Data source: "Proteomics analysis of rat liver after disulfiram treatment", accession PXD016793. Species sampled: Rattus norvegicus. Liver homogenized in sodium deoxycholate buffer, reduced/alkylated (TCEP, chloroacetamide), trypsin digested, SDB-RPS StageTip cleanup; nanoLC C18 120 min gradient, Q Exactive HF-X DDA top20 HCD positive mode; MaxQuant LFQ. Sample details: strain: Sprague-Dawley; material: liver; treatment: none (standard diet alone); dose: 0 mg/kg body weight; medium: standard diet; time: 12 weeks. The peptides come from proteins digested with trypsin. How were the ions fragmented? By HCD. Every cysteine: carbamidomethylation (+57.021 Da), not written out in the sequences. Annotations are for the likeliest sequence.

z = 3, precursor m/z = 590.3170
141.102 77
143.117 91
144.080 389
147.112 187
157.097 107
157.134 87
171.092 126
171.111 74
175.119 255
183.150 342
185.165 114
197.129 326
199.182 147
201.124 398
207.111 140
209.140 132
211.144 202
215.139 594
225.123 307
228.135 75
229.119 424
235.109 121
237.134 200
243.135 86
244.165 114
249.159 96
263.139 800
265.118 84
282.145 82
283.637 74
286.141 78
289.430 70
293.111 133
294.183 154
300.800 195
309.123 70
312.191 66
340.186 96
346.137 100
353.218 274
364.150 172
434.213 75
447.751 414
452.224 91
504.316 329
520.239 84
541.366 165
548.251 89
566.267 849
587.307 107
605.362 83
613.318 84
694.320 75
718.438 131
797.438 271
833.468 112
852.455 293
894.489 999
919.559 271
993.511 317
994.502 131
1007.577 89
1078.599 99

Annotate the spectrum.
894.49 -> y7 | 215.14 -> a2 | 447.75 -> y7++ | 225.12 -> b2-H2O | 797.44 -> y6 | 175.12 -> y1 | 364.15 -> int EYA | 587.31 -> y4 | 346.14 -> int EYA-H2O | 1078.60 -> y9 | 1007.58 -> y8 | 243.14 -> b2 | 282.15 -> b3-H2O | 286.14 -> int GVE

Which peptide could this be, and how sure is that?
ELGVEYALPPLHFQR (99%)

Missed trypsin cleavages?
No missed sites.

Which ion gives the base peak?
m/z: 894.489 | Ion: y7 | Description: the last 7 residues (PPLHFQR), charge 1+